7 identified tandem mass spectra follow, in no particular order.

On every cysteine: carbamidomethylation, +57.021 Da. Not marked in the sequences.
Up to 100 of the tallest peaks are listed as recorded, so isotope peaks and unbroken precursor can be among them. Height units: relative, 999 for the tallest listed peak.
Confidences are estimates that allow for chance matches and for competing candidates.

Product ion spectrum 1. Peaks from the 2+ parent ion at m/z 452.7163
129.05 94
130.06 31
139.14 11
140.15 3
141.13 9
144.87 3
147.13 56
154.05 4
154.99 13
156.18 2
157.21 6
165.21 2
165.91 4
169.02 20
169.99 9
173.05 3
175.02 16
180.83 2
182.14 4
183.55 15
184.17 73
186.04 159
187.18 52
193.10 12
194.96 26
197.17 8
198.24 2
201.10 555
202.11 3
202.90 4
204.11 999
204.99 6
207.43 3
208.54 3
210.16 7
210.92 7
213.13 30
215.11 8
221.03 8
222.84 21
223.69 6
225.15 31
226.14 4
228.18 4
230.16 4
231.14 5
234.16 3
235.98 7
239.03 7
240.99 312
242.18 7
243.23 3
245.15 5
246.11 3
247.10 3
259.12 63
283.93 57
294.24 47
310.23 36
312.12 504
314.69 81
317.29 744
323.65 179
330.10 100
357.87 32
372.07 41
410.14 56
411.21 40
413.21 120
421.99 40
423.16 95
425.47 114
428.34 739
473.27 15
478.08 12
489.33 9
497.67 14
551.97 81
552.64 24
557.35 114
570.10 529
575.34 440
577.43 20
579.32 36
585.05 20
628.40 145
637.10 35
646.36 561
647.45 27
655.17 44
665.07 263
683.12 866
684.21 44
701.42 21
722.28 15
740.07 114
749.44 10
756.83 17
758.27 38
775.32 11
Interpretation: EEAEELGK (prob. 99%)
Bonds covered: 5 of 7 | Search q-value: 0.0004 | Taxon: Bacillus subtilis | Observed mass: 903.418 Da | Order not shown by the fragments: none
Identified fragments: 147.13 y1; 204.11 y2; 317.29 y3; 575.34 y5; 646.36 y6; 323.65 y6^2; 259.12 b2; 330.10 b3; 701.42 b6; 758.27 b7; 129.05 y1-H2O; 186.04 y2-H2O; 557.35 y5-H2O; 628.40 y6-H2O; 314.69 y6-H2O^2; 312.12 b3-H2O; 647.45 y6 M+1

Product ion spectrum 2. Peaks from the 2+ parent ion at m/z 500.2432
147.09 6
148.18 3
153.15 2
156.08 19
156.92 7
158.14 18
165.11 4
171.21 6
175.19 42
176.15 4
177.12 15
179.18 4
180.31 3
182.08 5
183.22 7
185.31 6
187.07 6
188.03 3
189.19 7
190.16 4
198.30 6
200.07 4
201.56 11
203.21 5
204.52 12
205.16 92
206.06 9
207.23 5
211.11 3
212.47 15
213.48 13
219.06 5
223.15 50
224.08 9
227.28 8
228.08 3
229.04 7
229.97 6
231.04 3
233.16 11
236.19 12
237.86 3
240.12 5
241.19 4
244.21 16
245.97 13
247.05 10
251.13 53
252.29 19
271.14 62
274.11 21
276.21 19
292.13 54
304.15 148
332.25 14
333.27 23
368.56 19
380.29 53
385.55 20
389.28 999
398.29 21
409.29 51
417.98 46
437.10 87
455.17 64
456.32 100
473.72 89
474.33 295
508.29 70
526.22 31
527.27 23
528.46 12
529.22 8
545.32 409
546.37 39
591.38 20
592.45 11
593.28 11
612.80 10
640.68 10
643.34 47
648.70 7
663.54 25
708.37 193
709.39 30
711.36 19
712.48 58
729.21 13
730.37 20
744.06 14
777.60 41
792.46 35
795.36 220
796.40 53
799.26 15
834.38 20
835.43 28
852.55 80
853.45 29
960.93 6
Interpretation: FGSYAPTEK (prob. 99%)
Bonds covered: 5 of 8 | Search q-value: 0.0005 | Taxon: Bacillus subtilis | Observed mass: 998.472 Da | Order not shown by the fragments: P6-K9
Identified fragments: 474.33 y4; 545.32 y5; 708.37 y6; 795.36 y7; 398.29 y7^2; 852.55 y8; 205.16 b2; 292.13 b3; 455.17 b4; 526.22 b5; 456.32 y4-H2O; 389.28 y7-H2O^2; 834.38 y8-H2O; 274.11 b3-H2O; 437.10 b4-H2O; 508.29 b5-H2O; 546.37 y5 M+1; 709.39 y6 M+1; 796.40 y7 M+1

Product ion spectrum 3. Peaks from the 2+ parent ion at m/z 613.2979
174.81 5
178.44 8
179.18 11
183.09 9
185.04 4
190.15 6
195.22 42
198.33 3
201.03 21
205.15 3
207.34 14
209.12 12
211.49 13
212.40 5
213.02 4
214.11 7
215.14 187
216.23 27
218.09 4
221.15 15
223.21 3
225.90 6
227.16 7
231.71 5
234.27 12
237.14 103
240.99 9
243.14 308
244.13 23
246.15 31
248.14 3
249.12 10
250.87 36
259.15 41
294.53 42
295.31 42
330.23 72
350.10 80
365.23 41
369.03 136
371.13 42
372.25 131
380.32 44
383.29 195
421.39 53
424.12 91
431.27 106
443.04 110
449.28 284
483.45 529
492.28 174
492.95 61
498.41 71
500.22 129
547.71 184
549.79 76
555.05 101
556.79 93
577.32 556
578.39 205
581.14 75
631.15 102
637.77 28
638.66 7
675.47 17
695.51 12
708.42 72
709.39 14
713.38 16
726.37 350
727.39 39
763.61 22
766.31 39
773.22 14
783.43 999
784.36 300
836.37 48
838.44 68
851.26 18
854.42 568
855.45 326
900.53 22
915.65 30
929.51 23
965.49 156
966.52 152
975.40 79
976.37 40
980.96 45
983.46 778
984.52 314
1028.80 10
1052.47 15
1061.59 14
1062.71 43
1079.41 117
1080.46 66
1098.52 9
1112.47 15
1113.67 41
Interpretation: IEEAGMPDHVK (prob. 99%)
Bonds covered: 10 of 10 | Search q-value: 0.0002 | Taxon: Bacillus subtilis | Observed mass: 1224.581 Da | Order not shown by the fragments: none
Identified fragments: 246.15 y2; 383.29 y3; 498.41 y4; 726.37 y6; 783.43 y7; 854.42 y8; 983.46 y9; 492.28 y9^2; 556.79 y10^2; 243.14 b2; 372.25 b3; 500.22 b5; 631.15 b6; 1079.41 b10; 365.23 y3-H2O; 708.42 y6-H2O; 766.31 y7-NH3; 836.37 y8-H2O; 965.49 y9-H2O; 547.71 y10-H2O^2; 215.14 a2; 727.39 y6 M+1; 784.36 y7 M+1; 855.45 y8 M+1; 984.52 y9 M+1; 1080.46 b10 M+1

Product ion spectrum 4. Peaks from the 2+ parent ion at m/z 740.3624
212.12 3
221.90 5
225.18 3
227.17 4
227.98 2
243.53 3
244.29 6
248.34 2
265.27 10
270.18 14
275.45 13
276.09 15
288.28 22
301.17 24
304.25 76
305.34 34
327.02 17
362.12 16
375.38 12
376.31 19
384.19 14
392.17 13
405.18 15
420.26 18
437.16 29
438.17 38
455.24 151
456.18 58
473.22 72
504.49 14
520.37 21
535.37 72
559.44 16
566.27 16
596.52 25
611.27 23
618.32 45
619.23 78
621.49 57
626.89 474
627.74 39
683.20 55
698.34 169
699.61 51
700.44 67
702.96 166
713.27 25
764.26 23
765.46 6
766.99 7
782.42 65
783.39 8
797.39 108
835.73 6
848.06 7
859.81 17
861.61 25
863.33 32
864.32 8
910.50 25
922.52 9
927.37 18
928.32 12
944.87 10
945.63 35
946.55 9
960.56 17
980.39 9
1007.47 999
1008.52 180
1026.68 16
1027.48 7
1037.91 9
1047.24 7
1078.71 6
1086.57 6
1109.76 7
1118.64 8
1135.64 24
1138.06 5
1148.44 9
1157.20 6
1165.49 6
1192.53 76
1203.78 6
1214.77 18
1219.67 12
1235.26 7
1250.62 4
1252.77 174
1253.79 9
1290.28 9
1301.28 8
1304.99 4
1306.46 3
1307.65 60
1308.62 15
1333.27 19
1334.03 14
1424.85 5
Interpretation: TADGQPIVYCIDK (prob. 99%)
Bonds covered: 8 of 12 | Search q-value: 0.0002 | Taxon: Bacillus subtilis | Observed mass: 1478.710 Da | Order not shown by the fragments: T1-A2, C10-K13
Identified fragments: 535.37 y4; 698.34 y5; 797.39 y6; 910.50 y7; 1007.47 y8; 1135.64 y9; 1192.53 y10; 1307.65 y11; 288.28 b3; 473.22 b5; 683.20 b7; 782.42 b8; 945.63 b9; 455.24 b5-H2O; 764.26 b8-H2O; 783.39 b8 M+1; 946.55 b9 M+1; 1008.52 y8 M+1; 1308.62 y11 M+1

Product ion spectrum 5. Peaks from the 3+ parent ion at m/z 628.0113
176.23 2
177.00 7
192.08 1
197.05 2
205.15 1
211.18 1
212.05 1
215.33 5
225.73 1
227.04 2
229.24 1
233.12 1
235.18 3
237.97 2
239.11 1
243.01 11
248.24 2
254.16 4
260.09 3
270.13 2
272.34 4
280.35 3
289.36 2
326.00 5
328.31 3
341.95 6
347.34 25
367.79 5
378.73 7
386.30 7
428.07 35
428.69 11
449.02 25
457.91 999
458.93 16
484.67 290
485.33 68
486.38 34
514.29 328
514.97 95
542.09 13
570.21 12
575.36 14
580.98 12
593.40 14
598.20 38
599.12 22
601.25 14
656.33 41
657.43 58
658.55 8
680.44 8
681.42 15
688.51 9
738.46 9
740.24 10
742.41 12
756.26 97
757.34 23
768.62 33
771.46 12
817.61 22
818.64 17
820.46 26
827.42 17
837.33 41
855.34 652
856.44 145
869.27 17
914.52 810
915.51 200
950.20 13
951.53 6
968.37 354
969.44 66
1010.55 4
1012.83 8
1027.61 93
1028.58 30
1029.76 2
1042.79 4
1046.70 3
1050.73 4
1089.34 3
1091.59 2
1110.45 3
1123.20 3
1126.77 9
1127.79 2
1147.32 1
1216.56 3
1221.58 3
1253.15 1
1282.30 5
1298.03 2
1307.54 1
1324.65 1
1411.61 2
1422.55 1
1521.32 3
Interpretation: LEVDADLVIPNQDLSLK (prob. 90%)
Bonds covered: 6 of 16 | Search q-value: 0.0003 | Taxon: Bacillus subtilis | Observed mass: 1881.012 Da | Order not shown by the fragments: L1-E2, V3-L7, N11-L14, S15-K17
Identified fragments: 347.34 y3; 817.61 y7; 914.52 y8; 457.91 y8^2; 1027.61 y9; 514.29 y9^2; 820.46 y15^2; 756.26 b7; 855.34 b8; 428.07 b8^2; 968.37 b9; 484.67 b9^2; 768.62 b14^2; 837.33 b8-H2O; 757.34 b7 M+1; 856.44 b8 M+1; 915.51 y8 M+1; 969.44 b9 M+1; 1028.58 y9 M+1

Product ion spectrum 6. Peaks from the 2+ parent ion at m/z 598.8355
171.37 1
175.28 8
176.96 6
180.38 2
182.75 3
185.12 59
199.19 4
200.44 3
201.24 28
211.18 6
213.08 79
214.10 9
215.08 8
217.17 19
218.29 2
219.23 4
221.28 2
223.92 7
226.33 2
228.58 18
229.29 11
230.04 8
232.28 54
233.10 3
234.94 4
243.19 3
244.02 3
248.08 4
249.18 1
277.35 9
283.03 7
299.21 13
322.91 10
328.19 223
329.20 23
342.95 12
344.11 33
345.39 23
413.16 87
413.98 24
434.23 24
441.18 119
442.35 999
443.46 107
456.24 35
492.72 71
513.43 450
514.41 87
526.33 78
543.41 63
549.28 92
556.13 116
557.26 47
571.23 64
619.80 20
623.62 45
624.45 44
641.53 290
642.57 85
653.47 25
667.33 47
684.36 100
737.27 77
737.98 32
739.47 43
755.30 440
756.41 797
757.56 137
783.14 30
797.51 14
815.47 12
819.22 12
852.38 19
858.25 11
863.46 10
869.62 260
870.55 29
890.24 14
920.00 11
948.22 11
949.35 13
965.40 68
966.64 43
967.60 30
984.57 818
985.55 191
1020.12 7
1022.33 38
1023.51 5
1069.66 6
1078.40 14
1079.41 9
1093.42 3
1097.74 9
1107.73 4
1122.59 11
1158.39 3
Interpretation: VIDIDQAPIGR (prob. 99%)
Bonds covered: 9 of 10 | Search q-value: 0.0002 | Taxon: Bacillus subtilis | Observed mass: 1195.656 Da | Order not shown by the fragments: G10-R11
Identified fragments: 232.28 y2; 345.39 y3; 442.35 y4; 513.43 y5; 641.53 y6; 756.41 y7; 869.62 y8; 984.57 y9; 492.72 y9^2; 549.28 y10^2; 213.08 b2; 328.19 b3; 441.18 b4; 556.13 b5; 684.36 b6; 755.30 b7; 965.40 b9; 739.47 y7-NH3; 667.33 b6-NH3; 737.27 b7-H2O; 185.12 a2; 413.16 a4; 443.46 y4 M+1; 514.41 y5 M+1; 557.26 b5 M+1; 642.57 y6 M+1; 757.56 y7 M+1; 870.55 y8 M+1; 985.55 y9 M+1

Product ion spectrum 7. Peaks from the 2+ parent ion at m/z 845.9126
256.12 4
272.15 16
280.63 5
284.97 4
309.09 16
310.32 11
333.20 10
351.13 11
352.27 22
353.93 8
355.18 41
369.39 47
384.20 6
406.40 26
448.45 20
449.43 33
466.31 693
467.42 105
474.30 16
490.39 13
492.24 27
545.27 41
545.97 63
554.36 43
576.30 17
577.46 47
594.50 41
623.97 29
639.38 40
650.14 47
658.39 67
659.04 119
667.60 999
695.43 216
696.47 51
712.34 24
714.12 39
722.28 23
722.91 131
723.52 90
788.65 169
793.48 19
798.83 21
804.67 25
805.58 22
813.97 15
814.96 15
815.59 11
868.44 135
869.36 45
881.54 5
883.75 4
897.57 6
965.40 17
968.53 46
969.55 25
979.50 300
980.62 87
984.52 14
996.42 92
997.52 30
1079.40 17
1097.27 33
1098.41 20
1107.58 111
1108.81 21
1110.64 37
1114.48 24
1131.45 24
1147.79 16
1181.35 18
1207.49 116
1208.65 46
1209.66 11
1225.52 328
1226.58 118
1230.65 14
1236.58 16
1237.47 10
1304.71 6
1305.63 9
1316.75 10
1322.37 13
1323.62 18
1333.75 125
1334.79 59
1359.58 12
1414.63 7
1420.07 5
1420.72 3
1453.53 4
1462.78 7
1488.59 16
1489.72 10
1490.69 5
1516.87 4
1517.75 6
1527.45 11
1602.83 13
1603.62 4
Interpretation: DIEPEQHFTQPPPR (prob. 99%)
Bonds covered: 8 of 13 | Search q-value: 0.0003 | Taxon: Bacillus subtilis | Observed mass: 1689.811 Da | Order not shown by the fragments: I2-E3, P4-E5, H7-F8, P12-R14
Identified fragments: 369.39 y3; 466.31 y4; 594.50 y5; 695.43 y6; 979.50 y8; 1107.58 y9; 554.36 y9^2; 1333.75 y11; 667.60 y11^2; 788.65 y13^2; 712.34 b6; 996.42 b8; 1225.52 b10; 352.27 y3-NH3; 577.46 y5-NH3; 545.27 y9-H2O^2; 658.39 y11-H2O^2; 722.91 y12-H2O^2; 1207.49 b10-H2O; 968.53 a8; 467.42 y4 M+1; 696.47 y6 M+1; 980.62 y8 M+1; 997.52 b8 M+1; 1226.58 b10 M+1; 1334.79 y11 M+1

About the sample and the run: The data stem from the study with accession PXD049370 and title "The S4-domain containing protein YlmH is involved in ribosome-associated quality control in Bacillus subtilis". The sample originates from Bacillus subtilis subsp. subtilis str. 168. The study looks for new ribosome rescue factors in Bacillus subtilis and identifies YlmH as a ribosome-associated quality control factor. Proteomics of anti-FLAG pull-downs (YlmH-FLAG, other tagged proteins and an untagged control) confirmed that YlmH co-purifies with 50S ribosomal subunit proteins. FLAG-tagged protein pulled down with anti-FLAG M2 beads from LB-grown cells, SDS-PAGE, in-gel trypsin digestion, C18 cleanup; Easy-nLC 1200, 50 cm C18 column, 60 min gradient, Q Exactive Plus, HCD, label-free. The proteins underwent trypsin digestion. Recorded on Q Exactive Plus. Fragment masses are of low resolution, good to about 0.5 m/z.